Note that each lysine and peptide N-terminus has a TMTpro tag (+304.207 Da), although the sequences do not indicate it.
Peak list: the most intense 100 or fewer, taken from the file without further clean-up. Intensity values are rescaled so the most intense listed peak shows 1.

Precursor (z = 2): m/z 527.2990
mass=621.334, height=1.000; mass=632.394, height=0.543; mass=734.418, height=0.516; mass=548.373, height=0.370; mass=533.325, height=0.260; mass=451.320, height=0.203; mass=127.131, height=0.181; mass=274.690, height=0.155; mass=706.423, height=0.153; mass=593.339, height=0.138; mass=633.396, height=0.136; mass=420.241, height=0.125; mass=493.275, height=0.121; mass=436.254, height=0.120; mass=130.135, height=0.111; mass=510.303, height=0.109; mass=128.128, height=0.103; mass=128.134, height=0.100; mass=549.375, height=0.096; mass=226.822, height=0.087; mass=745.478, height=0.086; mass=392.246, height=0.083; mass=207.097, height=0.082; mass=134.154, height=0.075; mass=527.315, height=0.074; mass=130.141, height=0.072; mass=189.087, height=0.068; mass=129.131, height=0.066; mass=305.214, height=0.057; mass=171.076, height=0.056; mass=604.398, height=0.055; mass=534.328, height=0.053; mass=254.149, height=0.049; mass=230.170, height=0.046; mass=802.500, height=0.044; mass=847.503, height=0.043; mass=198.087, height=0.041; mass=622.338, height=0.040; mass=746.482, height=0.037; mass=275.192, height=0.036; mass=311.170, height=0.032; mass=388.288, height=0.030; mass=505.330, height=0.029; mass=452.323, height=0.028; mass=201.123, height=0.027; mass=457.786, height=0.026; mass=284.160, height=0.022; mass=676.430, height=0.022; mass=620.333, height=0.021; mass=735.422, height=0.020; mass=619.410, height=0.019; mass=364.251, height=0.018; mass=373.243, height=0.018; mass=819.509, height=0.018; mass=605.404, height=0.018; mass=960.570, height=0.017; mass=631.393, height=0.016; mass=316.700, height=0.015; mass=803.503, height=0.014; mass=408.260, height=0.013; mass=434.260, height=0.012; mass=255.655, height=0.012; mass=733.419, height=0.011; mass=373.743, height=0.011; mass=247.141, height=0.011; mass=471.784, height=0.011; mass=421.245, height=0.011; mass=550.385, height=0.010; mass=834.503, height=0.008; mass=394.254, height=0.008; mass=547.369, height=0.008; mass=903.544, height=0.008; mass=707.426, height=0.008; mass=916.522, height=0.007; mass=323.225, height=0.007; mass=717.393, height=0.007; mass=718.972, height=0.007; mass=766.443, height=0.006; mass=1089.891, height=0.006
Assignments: 207.097: y2 +ST, 436.254: b1 +M, 493.275: b2 +G, 621.334: b3 +Q, 734.418: b4 +I, 847.503: b5 +I, 189.087: y2-H2O, 717.393: b4-NH3, 916.522: b6-H2O, 408.260: a1, 593.339: a3, 706.423: a4, 819.509: a5, 201.123: int(IS), 305.214: cleaved tag, 127.131: tag reporter, 128.128: tag reporter, 128.134: tag reporter, 129.131: tag reporter, 130.135: tag reporter, 130.141: tag reporter, 134.154: tag reporter, 622.338: b3 isotope, 707.426: a4 isotope, 735.422: b4 isotope
Possible sequences:
1. MGQIIST (95%)
Elemental formula: C39[13C]7H81N9[15N]2O14S | Share of listed intensity explained: 49% | Bond coverage: 5 of 6 | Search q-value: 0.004 | Source protein: Predicted exonuclease of the beta-lactamase family (Bd2036, Q6MLH4)
Likely interfering peptide: DLVIGTGAPK [z=3] - 451.320: y1, 533.325: b2, 548.373: y2, 619.410: y3, 632.394: b3, 676.430: y4, 745.478: b4, 802.500: b5, 834.503: y6, 903.544: b6, 960.570: b7

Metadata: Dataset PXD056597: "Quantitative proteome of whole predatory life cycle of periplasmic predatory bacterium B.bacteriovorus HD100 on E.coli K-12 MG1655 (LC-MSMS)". Sample organism: Bdellovibrio bacteriovorus HD100. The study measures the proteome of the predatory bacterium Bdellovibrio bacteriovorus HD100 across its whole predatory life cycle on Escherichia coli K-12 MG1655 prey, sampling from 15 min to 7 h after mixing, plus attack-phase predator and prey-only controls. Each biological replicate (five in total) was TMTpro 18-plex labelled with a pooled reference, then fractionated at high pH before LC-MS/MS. Sample details: strain: HD100 and K-12 MG1655; material: cell pellet; genotype: wild type; medium: Ca/HEPES buffer. Cleavage enzyme: trypsin. These spectra were measured on Orbitrap Fusion Lumos.